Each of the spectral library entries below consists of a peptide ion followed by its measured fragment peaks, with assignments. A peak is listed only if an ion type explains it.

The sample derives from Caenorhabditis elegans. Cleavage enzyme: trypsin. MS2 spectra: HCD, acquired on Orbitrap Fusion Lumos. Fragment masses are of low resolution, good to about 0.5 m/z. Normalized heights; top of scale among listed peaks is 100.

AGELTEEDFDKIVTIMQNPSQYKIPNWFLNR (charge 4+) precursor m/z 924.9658
258.2 35 b3
343.3 7 a4
371.3 12 b4
454.3 9 b5-H2O
472.2 7 b5
474.1 16 y7²⁺
549.4 6 y4
601.4 6 b6
674.9 6 b12²⁺
740.0 6 y11²⁺
775.0 11 b14²⁺
783.7 10 y12²⁺ or y19³⁺
822.6 8 b15-H2O²⁺
845.5 6 b8
849.5 6 y6
889.3 50 y14²⁺
946.5 83 y7
947.7 37 y7 isotope
953.3 47 y15²⁺
961.4 9 b17²⁺
990.3 10 y24³⁺
1018.9 94 y16²⁺
1033.3 22 y25³⁺
1059.6 17 y8
1060.5 8 y8 isotope
1075.9 74 y26³⁺
1107.4 10 b10
1110.0 94 b20²⁺
1126.0 100 y18²⁺
1147.7 44 y28³⁺
1175.6 44 y19²⁺
1187.7 8 y9
1209.4 10 y30³⁺
1232.1 15 y20²⁺
1235.5 13 b11
1348.7 14 b12
1349.8 5 b12 isotope
1350.8 8 y10
Estimated probability: 0.99

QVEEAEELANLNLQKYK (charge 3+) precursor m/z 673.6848
210.1 10 b2-H2O
228.2 23 b2
310.3 23 y2
340.3 22 b3-NH3 or y5²⁺
438.4 18 y3
455.9 12 b8-H2O²⁺
468.3 10 b4-H2O
469.3 19 b4-NH3
511.1 20 y8²⁺
539.3 11 b5-H2O
546.6 32 y9²⁺
566.4 18 y4
603.2 32 y10²⁺
679.5 14 y5
732.3 61 y12²⁺
793.5 33 y6
794.6 20 y6 isotope
797.3 45 b7-H2O
815.3 14 b7
832.4 70 y14²⁺
896.9 100 y15²⁺
906.5 19 y7
910.4 17 b8-H2O
911.5 11 b8-H2O isotope
981.5 14 b9-H2O
1020.5 33 y8
1021.6 25 y8 isotope
1074.6 10 y9-NH3
1091.6 29 y9
1092.6 25 y9 isotope
1204.7 10 y10
1205.8 8 y10 isotope
Estimated probability: 0.99